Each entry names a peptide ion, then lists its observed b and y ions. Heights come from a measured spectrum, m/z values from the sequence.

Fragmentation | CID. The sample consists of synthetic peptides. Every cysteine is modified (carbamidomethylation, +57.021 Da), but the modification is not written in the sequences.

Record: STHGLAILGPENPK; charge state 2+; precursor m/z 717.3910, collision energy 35
244.166 6 y2+
326.146 5 b3+
358.208 5 y3+
383.167 8 b4+
469.769 2 y9++
487.251 1 y4+
496.251 19 b5+
567.289 24 b6+
584.304 29 y5+
623.351 85 y12++
641.325 100 y6+
644.338 3 b13++
673.875 3 y13++
680.373 41 b7+
754.409 50 y7+
793.457 68 b8+
850.478 25 b9+
867.493 34 y8+
938.531 43 y9+
1051.615 10 y10+
1076.573 5 b11+
1108.636 31 y11+
1190.616 13 b12+

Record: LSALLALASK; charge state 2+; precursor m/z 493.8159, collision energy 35
147.113 1 y1+
201.123 22 b2+
234.145 15 y2+
272.160 15 b3+
305.182 27 y3+
358.239 3 y7++
385.245 38 b4+
393.758 6 y8++
418.266 29 y4+
437.274 2 y9++
489.303 28 y5+
569.366 20 b6+
602.387 100 y6+
682.450 14 b7+
715.471 32 y7+
753.487 13 b8+
786.508 80 y8+
840.519 4 b9+
873.540 18 y9+

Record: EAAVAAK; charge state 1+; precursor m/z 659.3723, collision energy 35
201.087 15 b2+
218.150 20 y2+
272.124 52 b3+
289.187 100 y3+
371.193 36 b4+
388.255 49 y4+
442.230 65 b5+
459.293 41 y5+
513.267 82 b6+
530.330 47 y6+

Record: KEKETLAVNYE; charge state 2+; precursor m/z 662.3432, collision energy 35
258.145 3 b2+
311.124 39 y2+
365.211 3 b6++
386.240 7 b3+
400.729 2 b7++
425.167 22 y3+
450.263 6 b8++
507.285 19 b9++
515.282 9 b4+
524.235 15 y4+
533.774 3 y9++
588.817 84 b10++
595.272 21 y5+
598.296 27 y10++
616.330 20 b5+
708.356 7 y6+
729.414 37 b6+
800.451 48 b7+
809.404 9 y7+
899.520 100 b8+
938.447 5 y8+
1013.563 44 b9+
1066.542 9 y9+
1176.626 4 b10+
1195.584 13 y10+

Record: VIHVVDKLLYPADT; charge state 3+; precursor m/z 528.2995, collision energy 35
213.160 6 b2+
235.092 3 y2+
332.195 2 b6++
350.219 9 b3+
396.242 4 b7++
403.182 22 y4+
449.287 7 b4+
452.784 29 b8++
460.758 5 y8++
509.326 56 b9++
518.271 4 y9++
548.355 35 b5+
566.246 15 y5+
590.858 54 b10++
639.384 5 b11++
663.382 6 b6+
674.903 60 b12++
679.330 2 y6+
685.869 2 y12++
732.417 100 b13++
742.411 1 y13++
791.477 10 b7+
792.414 5 y7+
904.561 4 b8+
1017.646 4 b9+
1180.709 2 b10+

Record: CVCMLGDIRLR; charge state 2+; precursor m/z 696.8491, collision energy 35
260.106 6 b2+
288.203 6 y2+
420.137 22 b3+
421.764 2 y7++
444.304 3 y3+
487.284 3 y8++
551.177 10 b4+
553.251 2 b9++
557.388 100 y4+
567.300 12 y9++
609.793 2 b10++
616.834 3 y10++
664.262 27 b5+
672.415 6 y5+
721.283 2 b6+
729.437 10 y6+
836.310 21 b7+
842.521 7 y7+
949.394 4 b8+
973.561 3 y8+
1105.495 5 b9+
1133.592 4 y9+
1218.579 9 b10+

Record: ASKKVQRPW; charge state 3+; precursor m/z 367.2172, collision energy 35
159.076 16 b2+
205.097 2 y1+
257.671 2 b5++
302.150 6 y2+
343.193 41 y5++
399.751 5 b7++
407.240 14 y6++
415.266 3 b4+
448.277 7 b8++
458.251 17 y3+
471.288 68 y7++
514.804 100 y8++
586.310 8 y4+
685.378 6 y5+
813.473 4 y6+

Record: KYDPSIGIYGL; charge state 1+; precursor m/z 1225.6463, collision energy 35
407.193 3 b3+
504.245 2 b4+
522.292 2 y5+
591.277 2 b5+
635.376 4 y6+
704.361 18 b6+
722.408 1 y7+
761.383 5 b7+
819.461 100 y8+
874.467 32 b8+
934.488 4 y9+
1037.530 35 b9+
1094.552 13 b10+
1097.551 2 y10+

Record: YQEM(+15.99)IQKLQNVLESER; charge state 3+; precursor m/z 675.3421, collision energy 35
260.622 2 y4++
292.129 15 b2+
304.162 3 y2+
391.194 14 y3+
421.172 6 b3+
423.719 4 y7++
469.226 6 b7++
487.749 6 y8++
520.236 32 y4+
525.768 10 b8++
544.291 10 y9++
568.207 11 b4+
589.797 25 b9++
608.338 25 y10++
633.320 100 y5+
646.819 50 b10++
681.291 3 b5+
696.353 39 b11++
728.910 11 y12++
732.389 18 y6+
752.895 15 b12++
802.427 31 y13++
809.350 18 b6+
817.416 12 b13++
846.432 37 y7+
860.932 7 b14++
866.949 70 y14++
925.454 5 b15++
930.978 16 y15++
937.445 5 b7+
974.490 15 y8+
1050.529 8 b8+
1087.574 3 y9+
1178.587 3 b9+

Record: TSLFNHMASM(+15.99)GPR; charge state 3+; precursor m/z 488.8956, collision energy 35
189.087 8 b2+
302.171 1 b3+
329.193 2 y3+
383.173 2 y7++
416.195 1 b7++
449.239 1 b4+
451.713 4 b8++
508.724 9 y9++
563.282 4 b5+
582.258 46 y10++
634.298 5 y6+
638.800 100 y11++
682.316 15 y12++
765.338 1 y7+

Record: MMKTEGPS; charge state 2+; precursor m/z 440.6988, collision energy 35
203.103 4 y2+
260.124 6 y3+
263.088 24 b2+
388.177 9 b7++
389.167 1 y4+
391.183 2 b3+
490.214 5 y5+
492.231 2 b4+
618.309 100 y6+
621.273 8 b5+
678.295 5 b6+
749.350 43 y7+

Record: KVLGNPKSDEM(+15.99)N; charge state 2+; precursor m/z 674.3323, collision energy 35
228.171 5 b2+
280.096 18 y2+
341.255 16 b3+
398.276 8 b4+
409.139 11 y3+
470.267 18 b9++
475.698 3 y8++
512.319 29 b5+
534.788 16 b10++
560.751 8 y10++
608.306 66 b11++
609.372 47 b6+
610.285 21 y11++
611.198 39 y5+
737.467 47 b7+
739.293 16 y6+
824.499 11 b8+
836.345 100 y7+
939.526 95 b9+
950.388 21 y8+
1007.410 63 y9+
1068.568 34 b10+
1120.494 100 y10+
1215.604 5 b11+
1219.562 34 y11+